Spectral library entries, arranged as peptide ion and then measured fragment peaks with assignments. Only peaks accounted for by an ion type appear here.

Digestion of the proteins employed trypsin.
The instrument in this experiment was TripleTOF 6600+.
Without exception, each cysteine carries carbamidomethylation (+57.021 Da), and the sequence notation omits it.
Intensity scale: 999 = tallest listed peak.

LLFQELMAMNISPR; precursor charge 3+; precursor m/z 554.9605
pk 120.081 143 [F immonium],
pk 227.175 214 [b2],
pk 228.132 143 [y4-NH3++],
pk 359.201 456 [y3],
pk 472.287 428 [y4],
pk 518.262 143 [LFQE internal],
pk 586.329 999 [y5],
pk 717.359 642 [y6],
pk 744.438 71 [b6],
pk 788.407 214 [y7],
pk 858.445 71 [b7-NH3],
pk 875.486 285 [b7],
pk 946.501 285 [b8],
pk 1077.563 214 [b9],
pk 1161.562 143 [y10],
pk 1191.601 75 [b10]
Match confidence: 99%